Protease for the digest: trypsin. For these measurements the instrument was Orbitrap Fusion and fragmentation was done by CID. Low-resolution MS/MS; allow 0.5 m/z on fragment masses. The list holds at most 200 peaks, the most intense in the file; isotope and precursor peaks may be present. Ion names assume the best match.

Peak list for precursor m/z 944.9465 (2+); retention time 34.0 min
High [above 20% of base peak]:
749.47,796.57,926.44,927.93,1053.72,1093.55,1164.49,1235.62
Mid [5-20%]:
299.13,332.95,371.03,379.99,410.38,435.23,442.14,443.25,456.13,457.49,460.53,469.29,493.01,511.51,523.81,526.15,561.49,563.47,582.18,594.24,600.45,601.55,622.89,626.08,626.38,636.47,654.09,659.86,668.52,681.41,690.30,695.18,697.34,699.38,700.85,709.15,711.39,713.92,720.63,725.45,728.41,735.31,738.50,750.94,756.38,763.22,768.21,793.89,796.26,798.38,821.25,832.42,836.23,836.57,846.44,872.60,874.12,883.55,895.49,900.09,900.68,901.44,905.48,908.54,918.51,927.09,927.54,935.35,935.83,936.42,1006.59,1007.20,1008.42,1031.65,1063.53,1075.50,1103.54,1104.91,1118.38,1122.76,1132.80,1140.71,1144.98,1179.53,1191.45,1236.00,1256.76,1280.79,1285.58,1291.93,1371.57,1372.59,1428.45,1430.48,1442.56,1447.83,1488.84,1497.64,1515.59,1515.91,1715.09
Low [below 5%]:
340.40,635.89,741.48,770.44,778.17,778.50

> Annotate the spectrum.
y7	749.47
y8	836.23
y10	1006.59
y11	1093.55
y12	1164.49
y13	1235.62
y16²⁺	750.94
b8	725.45
b9	796.57
b10	883.55
b12	1053.72
b13	1140.71
b17	1515.59
y11-H2O	1075.50
b7-H2O	636.47
b9-H2O	778.50
b13-H2O	1122.76
b14-H2O	1179.53
b17-H2O	1497.64
a7	626.38
a8	697.34
p-H2O²⁺	935.83

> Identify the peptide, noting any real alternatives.
ITSSAGHAASGLSGC[Carbamidomethyl]ASQAR (0.99)

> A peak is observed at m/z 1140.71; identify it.
The annotation at m/z 1140.71 is b13, which stands for the first 13 residues (ITSSAGHAASGLS), charge 1+.

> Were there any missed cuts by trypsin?
None present.

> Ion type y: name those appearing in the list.
y7, y8, y10, y11, y12, y13 and y16.

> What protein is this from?
Plastid lipid-associated protein/fibrillin conserved domain-containing protein (AB1Y20_021516, A0AB34JIG7), residues 372 to 391.